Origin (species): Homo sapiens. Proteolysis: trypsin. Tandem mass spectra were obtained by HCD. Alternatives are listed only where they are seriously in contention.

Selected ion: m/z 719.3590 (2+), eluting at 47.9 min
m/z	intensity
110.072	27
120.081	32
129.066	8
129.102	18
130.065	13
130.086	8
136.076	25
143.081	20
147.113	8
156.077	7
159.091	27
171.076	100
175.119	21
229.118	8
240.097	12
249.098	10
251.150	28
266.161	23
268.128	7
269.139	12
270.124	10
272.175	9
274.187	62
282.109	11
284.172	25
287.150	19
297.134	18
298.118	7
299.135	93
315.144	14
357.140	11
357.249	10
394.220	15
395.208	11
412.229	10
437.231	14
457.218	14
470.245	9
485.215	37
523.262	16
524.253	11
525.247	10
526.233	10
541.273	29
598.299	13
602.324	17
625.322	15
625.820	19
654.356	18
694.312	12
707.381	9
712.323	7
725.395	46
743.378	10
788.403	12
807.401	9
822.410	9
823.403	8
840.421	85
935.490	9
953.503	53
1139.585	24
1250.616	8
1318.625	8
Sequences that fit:
1. [+42.0106]-QQWIDAIEQHK 99%
Modified residues: acetylation on the N-terminus
Calculated monoisotopic mass: 1436.7048 Da
Cleavages seen: 10 of 10
Taxon: Homo sapiens
Observed mass: 1436.703 Da
Ion assignments:
mz,ion
147.113,y1
284.172,y2
412.229,y3
541.273,y4
654.356,y5
725.395,y6
840.421,y7
953.503,y8
1139.585,y9
171.076,b1
299.135,b2
485.215,b3
598.299,b4
129.102,y1-H2O
130.086,y1-NH3
266.161,y2-H2O
394.220,y3-H2O
395.208,y3-NH3
523.262,y4-H2O
707.381,y6-H2O
822.410,y7-H2O
935.490,y8-H2O
1250.616,y10-NH3
625.322,y10-H2O 2+
282.109,b2-NH3
143.081,a1
457.218,a3
229.118,internal ID
287.150,internal QW-CO
315.144,internal QW
110.072,imm H
159.091,imm W
625.820,y10-H2O 2+ 13C